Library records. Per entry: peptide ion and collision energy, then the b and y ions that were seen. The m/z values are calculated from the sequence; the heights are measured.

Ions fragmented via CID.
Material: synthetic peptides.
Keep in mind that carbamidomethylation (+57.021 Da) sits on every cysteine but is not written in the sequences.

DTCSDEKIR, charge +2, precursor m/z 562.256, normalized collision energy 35
BEGIN PEAKS
175.119 Th, 5 y1
217.082 Th, 4 b2
288.203 Th, 5 y2
374.203 Th, 2 y6^2
377.113 Th, 4 b3
416.298 Th, 16 y3
454.219 Th, 68 y7^2
464.145 Th, 3 b4
504.743 Th, 100 y8^2
545.341 Th, 29 y4
579.172 Th, 3 b5
660.367 Th, 15 y5
708.214 Th, 4 b6
747.400 Th, 41 y6
836.309 Th, 1 b7
907.430 Th, 20 y7
949.393 Th, 9 b8
END PEAKS

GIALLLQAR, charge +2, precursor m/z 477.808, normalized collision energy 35
BEGIN PEAKS
171.113 Th, 9 b2
175.119 Th, 6 y1
242.150 Th, 22 b3
246.156 Th, 25 y2
300.695 Th, 2 y5^2
355.234 Th, 29 b4
357.237 Th, 4 y6^2
374.215 Th, 52 y3
392.756 Th, 21 y7^2
449.298 Th, 4 y8^2
468.318 Th, 87 b5
487.299 Th, 100 y4
581.402 Th, 44 b6
600.383 Th, 60 y5
709.461 Th, 21 b7
713.467 Th, 21 y6
780.498 Th, 10 b8
784.504 Th, 28 y7
END PEAKS

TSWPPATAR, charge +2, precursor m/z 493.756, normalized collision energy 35
BEGIN PEAKS
175.119 Th, 2 y1
189.087 Th, 3 b2
246.156 Th, 3 y2
258.150 Th, 2 y5^2
306.677 Th, 19 y6^2
347.204 Th, 2 y3
375.166 Th, 18 b3
399.716 Th, 100 y7^2
443.233 Th, 4 y8^2
472.219 Th, 7 b4
515.294 Th, 7 y5
612.346 Th, 89 y6
640.309 Th, 1 b6
741.357 Th, 8 b7
798.426 Th, 8 y7
812.394 Th, 2 b8
END PEAKS

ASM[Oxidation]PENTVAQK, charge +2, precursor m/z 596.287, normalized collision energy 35
BEGIN PEAKS
275.171 Th, 2 y2
306.112 Th, 12 b3
346.208 Th, 9 y3
443.735 Th, 2 y8^2
445.277 Th, 3 y4
517.253 Th, 44 y9^2
532.207 Th, 1 b5
546.325 Th, 3 y5
560.769 Th, 2 y10^2
660.367 Th, 3 y6
846.366 Th, 3 b8
886.463 Th, 100 y8
917.403 Th, 2 b9
1033.498 Th, 1 y9
1045.462 Th, 3 b10
END PEAKS

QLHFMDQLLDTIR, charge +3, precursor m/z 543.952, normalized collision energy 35
BEGIN PEAKS
288.203 Th, 3 y2
309.184 Th, 11 y5^2
365.727 Th, 7 y6^2
379.209 Th, 1 b3
386.676 Th, 3 b6^2
389.251 Th, 13 y3
429.756 Th, 2 y7^2
450.705 Th, 28 b7^2
487.269 Th, 3 y8^2
504.278 Th, 90 y4
507.247 Th, 100 b8^2
526.277 Th, 7 b4
563.789 Th, 31 b9^2
617.362 Th, 91 y5
621.303 Th, 8 b10^2
626.324 Th, 1 y10^2
657.318 Th, 2 b5
671.827 Th, 5 b11^2
694.853 Th, 2 y11^2
728.369 Th, 2 b12^2
730.446 Th, 17 y6
772.345 Th, 4 b6
858.504 Th, 2 y7
900.403 Th, 17 b7
1013.487 Th, 14 b8
END PEAKS

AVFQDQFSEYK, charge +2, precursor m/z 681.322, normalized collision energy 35
BEGIN PEAKS
310.176 Th, 8 y2
318.181 Th, 3 b3
439.219 Th, 4 y3
446.240 Th, 2 b4
522.735 Th, 2 y8^2
526.251 Th, 13 y4
561.267 Th, 5 b5
596.269 Th, 100 y9^2
645.804 Th, 3 y10^2
673.319 Th, 6 y5
689.325 Th, 2 b6
801.378 Th, 9 y6
836.394 Th, 7 b7
916.405 Th, 30 y7
923.426 Th, 3 b8
1044.463 Th, 17 y8
1052.468 Th, 6 b9
1191.532 Th, 18 y9
1215.532 Th, 5 b10
END PEAKS

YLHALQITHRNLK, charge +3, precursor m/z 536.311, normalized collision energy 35
BEGIN PEAKS
277.155 Th, 5 b2
334.204 Th, 1 y5^2
384.727 Th, 1 y6^2
414.214 Th, 12 b3
441.269 Th, 1 y7^2
470.766 Th, 3 b8^2
485.251 Th, 4 b4
505.299 Th, 6 y8^2
530.341 Th, 4 y4
561.841 Th, 9 y9^2
597.359 Th, 45 y10^2
598.335 Th, 5 b5
665.889 Th, 100 y11^2
667.400 Th, 16 y5
674.368 Th, 5 b11^2
722.431 Th, 6 y12^2
726.393 Th, 3 b6
730.910 Th, 4 b12^2
768.448 Th, 4 y6
END PEAKS

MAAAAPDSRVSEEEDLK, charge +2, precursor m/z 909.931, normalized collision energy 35
BEGIN PEAKS
260.197 Th, 12 y2
274.122 Th, 7 b3
345.159 Th, 10 b4
375.224 Th, 9 y3
416.196 Th, 20 b5
504.266 Th, 13 y4
593.780 Th, 4 b12^2
596.296 Th, 18 y10^2
628.276 Th, 7 b7
633.309 Th, 20 y5
653.810 Th, 2 y11^2
658.301 Th, 2 b13^2
702.336 Th, 32 y12^2
715.308 Th, 1 b8
722.822 Th, 2 b14^2
737.855 Th, 21 y13^2
762.352 Th, 5 y6
773.373 Th, 20 y14^2
780.336 Th, 16 b15^2
808.892 Th, 39 y15^2
836.878 Th, 6 b16^2
844.410 Th, 5 y16^2
849.384 Th, 10 y7
871.409 Th, 8 b9
948.452 Th, 7 y8
970.477 Th, 11 b10
1057.510 Th, 11 b11
1104.553 Th, 2 y9
1186.552 Th, 31 b12
1191.585 Th, 71 y10
1306.612 Th, 3 y11
1315.595 Th, 24 b13
1403.665 Th, 66 y12
1444.637 Th, 18 b14
1474.702 Th, 14 y13
1545.739 Th, 5 y14
1559.664 Th, 100 b15
1672.748 Th, 21 b16
END PEAKS

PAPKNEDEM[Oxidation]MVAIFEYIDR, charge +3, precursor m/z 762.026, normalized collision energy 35
BEGIN PEAKS
290.146 Th, 7 y2
394.245 Th, 2 b4
403.230 Th, 10 y3
421.706 Th, 4 y6^2
478.248 Th, 1 y7^2
508.288 Th, 3 b5
513.766 Th, 1 y8^2
514.721 Th, 12 b9^2
563.301 Th, 4 y9^2
566.293 Th, 38 y4
580.242 Th, 27 b10^2
628.821 Th, 2 y10^2
629.776 Th, 64 b11^2
637.330 Th, 7 b6
665.294 Th, 82 b12^2
695.336 Th, 44 y5
702.339 Th, 5 y11^2
721.836 Th, 82 b13^2
752.357 Th, 6 b7
795.371 Th, 19 b14^2
824.373 Th, 3 y13^2
842.404 Th, 100 y6
859.892 Th, 32 b15^2
881.400 Th, 6 b8
888.895 Th, 1 y14^2
941.424 Th, 15 b16^2
955.488 Th, 56 y7
997.966 Th, 19 b17^2
1009.964 Th, 2 y16^2
1026.526 Th, 87 y8
1028.435 Th, 22 b9
1055.479 Th, 11 b18^2
1058.490 Th, 34 y17^2
1094.008 Th, 1 y18^2
1125.594 Th, 14 y9
1159.476 Th, 3 b10
1256.634 Th, 5 y10
1258.544 Th, 4 b11
1329.581 Th, 3 b12
END PEAKS

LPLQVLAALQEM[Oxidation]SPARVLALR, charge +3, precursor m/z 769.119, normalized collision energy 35
BEGIN PEAKS
324.228 Th, 3 b3
448.295 Th, 2 y8^2
452.287 Th, 8 b4
491.811 Th, 4 y9^2
551.355 Th, 16 b5
565.329 Th, 7 y10^2
629.850 Th, 4 y11^2
664.439 Th, 7 b6
693.880 Th, 13 y12^2
735.476 Th, 4 b7
750.422 Th, 27 y13^2
785.940 Th, 43 y14^2
806.513 Th, 6 b8
821.459 Th, 63 y15^2
878.001 Th, 100 y16^2
895.584 Th, 13 y8
919.598 Th, 3 b9
927.535 Th, 66 y17^2
991.564 Th, 48 y18^2
1048.106 Th, 43 y19^2
1096.633 Th, 5 y20^2
END PEAKS

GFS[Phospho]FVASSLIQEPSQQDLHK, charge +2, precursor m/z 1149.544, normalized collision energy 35
BEGIN PEAKS
397.256 Th, 3 y3
512.283 Th, 4 y4
605.297 Th, 1 y10^2
618.232 Th, 2 b5
640.341 Th, 4 y5
689.269 Th, 1 b6
761.897 Th, 1 y13^2
768.400 Th, 2 y6
805.413 Th, 2 y14^2
840.931 Th, 10 y15^2
855.432 Th, 3 y7
890.465 Th, 6 y16^2
952.485 Th, 100 y8
964.000 Th, 28 y17^2
976.418 Th, 3 b9
1047.499 Th, 8 y18^2
1076.491 Th, 3 b19^2
1081.527 Th, 30 y9
1089.502 Th, 3 b10
1121.033 Th, 7 y19^2
1209.586 Th, 22 y10
1217.560 Th, 2 b11
1322.670 Th, 27 y11
1346.603 Th, 7 b12
1435.754 Th, 11 y12
1522.786 Th, 12 y13
1609.818 Th, 13 y14
1680.855 Th, 15 y15
1779.924 Th, 1 y16
1901.832 Th, 1 b17
1926.992 Th, 1 y17
END PEAKS

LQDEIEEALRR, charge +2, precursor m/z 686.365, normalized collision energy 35
BEGIN PEAKS
242.150 Th, 6 b2
322.696 Th, 6 y5^2
331.220 Th, 2 y2
357.177 Th, 6 b3
387.217 Th, 1 y6^2
444.304 Th, 26 y3
486.219 Th, 7 b4
508.280 Th, 100 y8^2
515.341 Th, 20 y4
565.794 Th, 23 y9^2
599.304 Th, 6 b5
629.823 Th, 12 y10^2
644.384 Th, 19 y5
728.346 Th, 3 b6
773.426 Th, 4 y6
857.389 Th, 2 b7
886.510 Th, 3 y7
928.426 Th, 1 b8
1015.553 Th, 3 y8
1041.510 Th, 1 b9
1130.580 Th, 2 y9
1197.611 Th, 18 b10
END PEAKS

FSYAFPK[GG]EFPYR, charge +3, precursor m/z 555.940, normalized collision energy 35
BEGIN PEAKS
218.121 Th, 2 y3^2
235.108 Th, 10 b2
291.655 Th, 3 y4^2
338.182 Th, 2 y2
398.171 Th, 2 b3
435.235 Th, 27 y3
469.208 Th, 15 b4
477.246 Th, 3 y6^2
478.237 Th, 9 b7^2
525.772 Th, 100 y7^2
542.759 Th, 5 b8^2
582.303 Th, 16 y4
599.306 Th, 26 y8^2
616.277 Th, 27 b5
634.825 Th, 16 y9^2
711.346 Th, 12 y5
713.329 Th, 2 b6
716.356 Th, 55 y10^2
759.872 Th, 13 y11^2
1050.537 Th, 3 y7
1084.510 Th, 2 b8
END PEAKS

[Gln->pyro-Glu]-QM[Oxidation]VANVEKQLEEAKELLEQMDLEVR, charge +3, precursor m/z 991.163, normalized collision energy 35
BEGIN PEAKS
358.143 Th, 15 b3
403.230 Th, 9 y3
429.180 Th, 10 b4
514.247 Th, 1 b9^2
516.314 Th, 34 y4
543.223 Th, 9 b5
570.790 Th, 2 b10^2
631.341 Th, 25 y5
635.311 Th, 2 b11^2
642.292 Th, 39 b6
699.832 Th, 11 b12^2
735.351 Th, 3 b13^2
751.898 Th, 14 y12^2
762.381 Th, 40 y6
771.334 Th, 9 b7
787.416 Th, 23 y13^2
799.398 Th, 1 b14^2
851.938 Th, 11 y14^2
863.919 Th, 14 b15^2
890.440 Th, 62 y7
899.429 Th, 3 b8
916.459 Th, 11 y15^2
920.461 Th, 18 b16^2
973.001 Th, 10 y16^2
977.004 Th, 6 b17^2
1019.483 Th, 100 y8
1027.488 Th, 12 b9
1037.030 Th, 5 y17^2
1041.525 Th, 14 b18^2
1101.078 Th, 15 y18^2
1105.554 Th, 6 b19^2
1132.567 Th, 74 y9
1140.572 Th, 11 b10
1165.599 Th, 29 y19^2
1171.074 Th, 9 b20^2
1215.133 Th, 19 y20^2
1228.588 Th, 51 b21^2
1245.651 Th, 42 y10
1269.614 Th, 13 b11
1272.155 Th, 14 y21^2
1285.130 Th, 4 b22^2
1307.673 Th, 8 y22^2
1349.651 Th, 15 b23^2
1357.208 Th, 5 y23^2
1374.693 Th, 37 y11
1398.657 Th, 17 b12
1430.725 Th, 1 y24^2
1469.694 Th, 16 b13
1502.788 Th, 5 y12
1573.825 Th, 2 y13
1597.789 Th, 4 b14
1702.868 Th, 2 y14
1726.832 Th, 1 b15
END PEAKS